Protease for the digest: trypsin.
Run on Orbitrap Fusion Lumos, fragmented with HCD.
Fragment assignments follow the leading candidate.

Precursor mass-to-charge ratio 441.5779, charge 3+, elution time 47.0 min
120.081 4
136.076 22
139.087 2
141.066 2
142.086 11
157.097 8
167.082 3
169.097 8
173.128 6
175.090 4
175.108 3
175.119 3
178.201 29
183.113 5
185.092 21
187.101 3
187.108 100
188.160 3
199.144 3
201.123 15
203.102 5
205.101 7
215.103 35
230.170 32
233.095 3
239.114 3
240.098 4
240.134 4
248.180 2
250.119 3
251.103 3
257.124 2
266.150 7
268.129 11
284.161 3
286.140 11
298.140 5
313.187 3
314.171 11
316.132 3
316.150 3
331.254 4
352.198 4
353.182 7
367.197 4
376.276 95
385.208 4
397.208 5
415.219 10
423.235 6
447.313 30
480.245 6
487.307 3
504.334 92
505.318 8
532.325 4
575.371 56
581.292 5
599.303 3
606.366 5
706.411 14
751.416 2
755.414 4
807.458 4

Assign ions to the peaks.
int VT-CO (173.128), int TT-CO (175.108), int VT-H2O (183.113), int TT-H2O (185.092), a2 (187.108), int VV (199.144), int VT (201.123), int TT (203.102), int TM-CO (205.101), b2 (215.103), tag ion (230.170), int TM (233.095), b3 (314.171), y1 (376.276), b4-H2O (397.208), b4 (415.219), y2 (447.313), y3-NH3 (487.307), y3 (504.334), y4 (575.371), b6-H2O (599.303), y5 (706.411), y6 (807.458)

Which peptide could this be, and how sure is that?
- DVVTTTMAGAK[TMT6plex] - firm

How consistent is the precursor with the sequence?
Against the calculated m/z of 441.5778, the error is +0.3 ppm.

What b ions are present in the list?
b2, b3 and b4.

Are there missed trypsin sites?
Zero.